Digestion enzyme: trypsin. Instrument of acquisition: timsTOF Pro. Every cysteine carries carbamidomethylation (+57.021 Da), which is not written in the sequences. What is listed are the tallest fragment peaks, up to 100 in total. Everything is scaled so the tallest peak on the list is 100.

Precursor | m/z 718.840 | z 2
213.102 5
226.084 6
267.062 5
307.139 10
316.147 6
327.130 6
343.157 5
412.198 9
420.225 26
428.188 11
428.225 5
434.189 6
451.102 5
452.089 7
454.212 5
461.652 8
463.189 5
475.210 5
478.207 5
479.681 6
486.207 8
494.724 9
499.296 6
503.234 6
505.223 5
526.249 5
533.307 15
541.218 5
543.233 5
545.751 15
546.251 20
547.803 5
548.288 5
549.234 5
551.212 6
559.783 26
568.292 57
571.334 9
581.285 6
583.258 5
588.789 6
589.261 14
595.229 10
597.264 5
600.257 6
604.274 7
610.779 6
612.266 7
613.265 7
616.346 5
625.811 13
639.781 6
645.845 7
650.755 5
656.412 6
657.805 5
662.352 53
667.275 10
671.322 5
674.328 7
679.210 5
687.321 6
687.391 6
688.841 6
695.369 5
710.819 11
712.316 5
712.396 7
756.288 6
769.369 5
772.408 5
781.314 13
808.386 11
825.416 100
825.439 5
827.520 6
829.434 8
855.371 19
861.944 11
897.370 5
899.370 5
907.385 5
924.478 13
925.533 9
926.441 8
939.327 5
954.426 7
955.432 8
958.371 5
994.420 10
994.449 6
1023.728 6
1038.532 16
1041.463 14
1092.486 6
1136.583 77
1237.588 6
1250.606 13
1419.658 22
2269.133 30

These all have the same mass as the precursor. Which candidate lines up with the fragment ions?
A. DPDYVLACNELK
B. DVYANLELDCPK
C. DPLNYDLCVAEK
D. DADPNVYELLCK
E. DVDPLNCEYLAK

Choose D, DADPNVYELLCK. b and y ions matched: 0 for A, 0 for B, 0 for C, 11 for D and 0 for E.

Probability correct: 0.99
Ion assignments:
307.139 y2
327.130 int(DPN)
420.225 y3
533.307 y4
559.783 y9-NH3++
568.292 y9++
595.229 b6-NH3
612.266 b6
625.811 y10++
662.352 y5
808.386 y6-NH3
825.416 y6
924.478 y7
1038.532 y8
1250.606 y10